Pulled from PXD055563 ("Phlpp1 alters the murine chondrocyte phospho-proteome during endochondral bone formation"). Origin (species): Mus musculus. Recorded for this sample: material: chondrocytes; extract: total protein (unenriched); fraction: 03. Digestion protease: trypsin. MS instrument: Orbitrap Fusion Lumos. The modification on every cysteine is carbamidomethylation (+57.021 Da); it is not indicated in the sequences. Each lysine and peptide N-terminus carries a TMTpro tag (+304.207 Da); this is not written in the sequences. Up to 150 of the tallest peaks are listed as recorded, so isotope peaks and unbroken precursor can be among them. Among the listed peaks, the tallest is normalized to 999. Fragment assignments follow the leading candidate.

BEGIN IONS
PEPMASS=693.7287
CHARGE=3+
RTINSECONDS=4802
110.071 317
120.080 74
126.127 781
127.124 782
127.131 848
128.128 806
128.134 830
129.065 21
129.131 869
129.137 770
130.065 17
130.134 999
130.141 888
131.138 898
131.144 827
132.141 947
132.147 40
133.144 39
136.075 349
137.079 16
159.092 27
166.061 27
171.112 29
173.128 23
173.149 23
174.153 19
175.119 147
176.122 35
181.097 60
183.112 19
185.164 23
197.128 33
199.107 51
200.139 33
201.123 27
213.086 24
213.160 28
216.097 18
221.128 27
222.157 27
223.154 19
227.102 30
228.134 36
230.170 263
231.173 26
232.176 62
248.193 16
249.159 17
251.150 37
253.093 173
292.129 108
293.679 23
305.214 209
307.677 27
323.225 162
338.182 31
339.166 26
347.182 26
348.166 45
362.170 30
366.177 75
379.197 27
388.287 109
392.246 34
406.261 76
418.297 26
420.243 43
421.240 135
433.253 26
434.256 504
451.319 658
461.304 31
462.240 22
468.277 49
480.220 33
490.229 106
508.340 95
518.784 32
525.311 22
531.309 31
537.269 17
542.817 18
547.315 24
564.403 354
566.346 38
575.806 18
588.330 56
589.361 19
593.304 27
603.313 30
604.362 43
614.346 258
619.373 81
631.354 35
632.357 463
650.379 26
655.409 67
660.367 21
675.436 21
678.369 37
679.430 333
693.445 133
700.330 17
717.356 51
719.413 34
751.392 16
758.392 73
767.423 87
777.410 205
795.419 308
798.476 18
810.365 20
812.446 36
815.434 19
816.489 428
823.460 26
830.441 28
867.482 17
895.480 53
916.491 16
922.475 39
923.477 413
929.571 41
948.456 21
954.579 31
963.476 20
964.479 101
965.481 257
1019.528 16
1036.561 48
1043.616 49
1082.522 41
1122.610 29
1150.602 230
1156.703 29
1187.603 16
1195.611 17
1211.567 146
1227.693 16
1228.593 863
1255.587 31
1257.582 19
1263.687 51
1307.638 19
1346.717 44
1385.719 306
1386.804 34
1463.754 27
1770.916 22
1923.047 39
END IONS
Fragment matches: {"451.319": "y_1+", "564.403": "y_2+", "679.430": "y_3+", "816.489": "y_4+", "929.571": "y_5+", "1043.616": "y_6+", "1156.703": "y_7+", "823.460": "y_11++", "434.256": "b_1+", "531.309": "b_2+", "632.357": "b_3+", "795.419": "b_4+", "923.477": "b_5+", "1036.561": "b_6+", "1150.602": "b_7+", "1263.687": "b_8+", "758.392": "b_10++", "798.476": "y_4-H2O+", "614.346": "b_3-H2O+", "777.410": "b_4-H2O+", "1019.528": "b_6-NH3+", "406.261": "a_1+", "604.362": "a_3+", "767.423": "a_4+", "895.480": "a_5+", "1122.610": "a_7+", "171.112": "internal-PT-CO", "181.097": "internal-PT-H2O", "199.107": "internal-PT", "200.139": "internal-LN-CO", "223.154": "internal-IH-CO", "228.134": "internal-LN", "251.150": "internal-IH", "253.093": "internal-HD", "292.129": "internal-YQ", "362.170": "internal-PTY", "366.177": "internal-IHD", "480.220": "internal-NIHD", "490.229": "internal-PTYQ", "603.313": "internal-PTYQL", "717.356": "internal-PTYQLN", "110.071": "immonium H", "136.075": "immonium Y", "305.214": "intact tag", "126.127": "reporter", "127.124": "reporter", "127.131": "reporter", "128.128": "reporter", "128.134": "reporter", "129.131": "reporter", "129.137": "reporter", "130.134": "reporter", "130.141": "reporter", "131.138": "reporter", "131.144": "reporter", "132.141": "reporter", "132.147": "reporter", "133.144": "reporter", "137.079": "immonium Y isotope"}
Possible identities: {"EPTYQLNIHDIK": "99%"}
Modified residues: only the fixed ones | Explained intensity: 77% | Backbone bonds with an ion: 11 of 11 | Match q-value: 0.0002 | Protein: E3 ubiquitin-protein ligase UBR4 (Ubr4, A2AN08) | Location: 4948-4959 | Precursor neutral mass: 2078.164 Da | Order not shown by the fragments: none